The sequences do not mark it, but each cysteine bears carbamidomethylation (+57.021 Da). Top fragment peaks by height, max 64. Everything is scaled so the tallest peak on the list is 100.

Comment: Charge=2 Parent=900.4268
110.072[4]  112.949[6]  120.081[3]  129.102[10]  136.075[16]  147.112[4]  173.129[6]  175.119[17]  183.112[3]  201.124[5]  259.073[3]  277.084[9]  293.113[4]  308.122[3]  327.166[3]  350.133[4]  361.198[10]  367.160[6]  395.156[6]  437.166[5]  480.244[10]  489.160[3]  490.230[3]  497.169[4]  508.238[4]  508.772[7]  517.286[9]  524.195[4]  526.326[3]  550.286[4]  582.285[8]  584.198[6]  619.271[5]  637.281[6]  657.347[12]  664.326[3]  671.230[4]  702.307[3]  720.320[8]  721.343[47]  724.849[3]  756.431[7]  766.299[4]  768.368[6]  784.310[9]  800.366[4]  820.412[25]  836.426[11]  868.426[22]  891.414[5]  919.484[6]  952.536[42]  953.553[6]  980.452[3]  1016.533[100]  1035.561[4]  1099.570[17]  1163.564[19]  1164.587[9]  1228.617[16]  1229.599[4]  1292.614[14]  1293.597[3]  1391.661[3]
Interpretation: LSSGYEM(+15.99)PVVGM(+15.99)GVWR
Probability: 99%
Could also be: none close
Molecular formula: C79H122N20O24S2 | Theoretical neutral mass: 1798.8382 Da | Bond coverage: 11 of 15 | Taxon: Marchantia polymorpha | Residues the ladder does not order: L1-S2, S3-Y5, G13-V14
Ion assignments: 1016.533 y9 | 721.343 y6 | 952.536 y9-CH4SO | 820.412 y7 | 868.426 precursor-CH4SO++ | 1163.564 y10 | 175.119 y1 | 1099.570 y10-CH4SO | 136.075 imm. Y | 1228.617 y11-CH4SO | 1292.614 y11 | 657.347 y6-CH4SO | 361.198 y2 | 480.244 a5 | 784.310 b7 | 277.084 int(EM(+15.99)) | 517.286 y4 | 720.320 b7-CH4SO | 582.285 y10++ | 508.772 y9++ | 173.129 a2 | 395.156 int(SSGY) | 768.368 y14-CH4SO++ | 637.281 b6 | 919.484 y8 | 201.124 b2 | 619.271 b6-H2O | 891.414 precursor-H2O++ | 437.166 int(SGYE) | 508.238 b5 | 800.366 y14++ | 766.299 b7-H2O | 350.133 int(GYE) | 497.169 int(GYEM(+15.99)) | 293.113 int(YE) | 550.286 y10-CH4SO++ | 183.112 b2-H2O | 664.326 y5 | 327.166 b4-H2O | 980.452 b9 | 490.230 b5-H2O | 308.122 int(SGY) | 259.073 int(EM(+15.99)-H2O)

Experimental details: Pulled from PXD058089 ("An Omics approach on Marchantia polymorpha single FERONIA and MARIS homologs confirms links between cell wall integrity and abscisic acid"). The sample analysed here came from Marchantia polymorpha. Protease: trypsin. Fragment spectra were generated by HCD and measured on Q Exactive Plus.